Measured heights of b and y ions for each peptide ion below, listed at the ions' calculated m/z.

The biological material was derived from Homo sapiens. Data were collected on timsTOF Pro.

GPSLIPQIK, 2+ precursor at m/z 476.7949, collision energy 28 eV
[242.114, 35] b3;[260.197, 25] y2;[355.198, 42] b4;[388.255, 38] y3;[468.282, 42] b5;[485.308, 100] y4;[565.334, 32] b6;[598.392, 29] y5;
[711.476, 47] y6;[798.508, 30] y7;[806.477, 21] b8

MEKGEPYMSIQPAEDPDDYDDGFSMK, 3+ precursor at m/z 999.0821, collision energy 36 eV
[278.153, 56] y2;[365.185, 48] y3;[389.185, 50] b3;[446.207, 18] b4;[512.254, 59] y4;[527.223, 73] b9++;[569.275, 68] y5;[575.249, 62] b5;
[645.253, 92] y11++;[647.794, 64] b11++;[672.302, 78] b6;[684.302, 84] y6;[696.320, 60] b12++;[702.767, 67] y12++;[731.839, 100] b13++;[767.288, 56] y13++;
[796.360, 67] b14++;[799.329, 34] y7;[835.365, 7] b7;[851.333, 47] y15++;[853.874, 53] b15++;[915.362, 69] y16++;[962.392, 41] y8;[966.406, 62] b8;
[1015.420, 73] y18++;[1017.427, 84] b18++;[1053.438, 56] b9;[1077.419, 44] y9;[1080.940, 15] y19++;[1098.959, 63] b19++;[1166.522, 56] b10;[1192.446, 44] y10;
[1210.999, 18] y21++;[1289.499, 69] y11;[1294.581, 47] b11;[1404.526, 39] y12;[1533.569, 49] y13

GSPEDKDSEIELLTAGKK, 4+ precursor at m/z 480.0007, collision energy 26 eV
[403.266, 58] y4;[504.314, 86] y5;[617.398, 100] y6;[729.305, 53] b7;[730.482, 45] y7